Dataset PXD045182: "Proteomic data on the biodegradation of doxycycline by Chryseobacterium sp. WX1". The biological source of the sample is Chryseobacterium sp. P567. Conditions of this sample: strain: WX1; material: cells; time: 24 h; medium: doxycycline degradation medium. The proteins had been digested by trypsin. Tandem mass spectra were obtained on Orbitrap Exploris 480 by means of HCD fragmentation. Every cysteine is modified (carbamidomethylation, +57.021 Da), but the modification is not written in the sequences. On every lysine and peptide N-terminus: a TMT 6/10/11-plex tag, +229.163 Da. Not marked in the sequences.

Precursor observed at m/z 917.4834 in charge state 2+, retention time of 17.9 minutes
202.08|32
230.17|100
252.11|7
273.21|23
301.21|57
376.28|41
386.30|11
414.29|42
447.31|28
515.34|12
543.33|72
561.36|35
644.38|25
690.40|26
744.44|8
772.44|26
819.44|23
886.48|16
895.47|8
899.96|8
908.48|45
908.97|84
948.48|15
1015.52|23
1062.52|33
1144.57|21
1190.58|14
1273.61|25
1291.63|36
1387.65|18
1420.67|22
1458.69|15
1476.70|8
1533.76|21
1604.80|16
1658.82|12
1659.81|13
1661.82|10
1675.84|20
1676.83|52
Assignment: ALETQNEEENAK
How sure: almost certain, 99%
Next best: n/a
PTMs: only the fixed ones; Precursor error: +0.0 ppm; Matched intensity: 83%; Bonds covered: 11 of 11; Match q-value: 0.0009; Neutral mass: 1832.952 Da; Termini: one end was not made by the enzyme
Assignments: whole tag 230.17, a(1) 273.21, b(1) 301.21, y(1) 376.28, a(2) 386.30, b(2) 414.29, y(2) 447.31, a(3) 515.34, b(3) 543.33, y(3) 561.36, b(4) 644.38, y(4) 690.40, a(5) 744.44, b(5) 772.44, y(5) 819.44, b(6) 886.48, parent-H2O(2+) 908.48, parent-NH3(2+) 908.97, y(6) 948.48, b(7) 1015.52, y(7) 1062.52, b(8) 1144.57, y(8) 1190.58, b(9) 1273.61, y(9) 1291.63, b(10) 1387.65, y(10) 1420.67, b(11) 1458.69, y(11) 1533.76